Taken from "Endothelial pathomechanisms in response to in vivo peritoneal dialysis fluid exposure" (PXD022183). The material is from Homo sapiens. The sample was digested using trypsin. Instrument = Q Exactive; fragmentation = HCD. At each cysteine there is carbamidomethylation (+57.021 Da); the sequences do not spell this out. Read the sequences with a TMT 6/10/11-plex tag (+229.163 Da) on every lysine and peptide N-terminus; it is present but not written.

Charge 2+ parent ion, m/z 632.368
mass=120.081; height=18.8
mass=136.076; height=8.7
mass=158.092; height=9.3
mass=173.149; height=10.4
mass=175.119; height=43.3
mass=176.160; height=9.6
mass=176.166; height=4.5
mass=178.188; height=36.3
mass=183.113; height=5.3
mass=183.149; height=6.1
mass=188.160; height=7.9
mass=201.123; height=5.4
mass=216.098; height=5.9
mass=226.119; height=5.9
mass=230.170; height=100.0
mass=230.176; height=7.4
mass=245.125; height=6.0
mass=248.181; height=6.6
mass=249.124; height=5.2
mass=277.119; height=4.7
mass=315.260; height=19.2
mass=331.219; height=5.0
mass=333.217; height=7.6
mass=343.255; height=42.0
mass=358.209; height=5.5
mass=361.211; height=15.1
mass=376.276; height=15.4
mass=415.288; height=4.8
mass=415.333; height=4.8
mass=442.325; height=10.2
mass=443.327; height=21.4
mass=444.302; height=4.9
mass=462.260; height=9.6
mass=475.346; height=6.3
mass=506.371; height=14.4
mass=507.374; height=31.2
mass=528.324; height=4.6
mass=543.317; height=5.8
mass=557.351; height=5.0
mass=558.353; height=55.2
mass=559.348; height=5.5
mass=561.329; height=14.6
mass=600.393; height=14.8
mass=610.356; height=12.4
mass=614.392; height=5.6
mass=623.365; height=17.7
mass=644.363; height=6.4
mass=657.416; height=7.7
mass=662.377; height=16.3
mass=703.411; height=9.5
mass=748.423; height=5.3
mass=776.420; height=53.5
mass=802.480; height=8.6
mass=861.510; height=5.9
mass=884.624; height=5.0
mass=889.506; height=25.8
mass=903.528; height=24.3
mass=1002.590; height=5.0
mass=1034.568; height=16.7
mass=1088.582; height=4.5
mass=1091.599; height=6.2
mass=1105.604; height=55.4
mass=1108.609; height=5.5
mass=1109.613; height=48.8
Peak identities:
175.119	y1 +R
703.411	y6
802.480	y7 +V
903.528	y8 +T
361.211	b1 +M
462.260	b2 +T
561.329	b3 +V
662.377	b4 +T
776.420	b5 +N
889.506	b6 +L
1002.590	b7 +L
158.092	y1-NH3
245.125	y2-NH3
358.209	y3-NH3
543.317	b3-H2O
644.363	b4-H2O
333.217	a1
748.423	a5
861.510	a6
623.365	prec-H2O++
230.170	cleaved tag
Candidate: MTVTNLLSR
Est. probability: 99%
Mods: only the fixed ones; Molecular formula: C51[13C]4H99N14[15N]O16S; Monoisotopic mass: 1262.7219 Da; Share of listed intensity explained: 40%; Bonds covered: 8 of 8; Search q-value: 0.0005; Species: Homo sapiens; Neutral mass: 1262.721 Da; Order taken from the database: none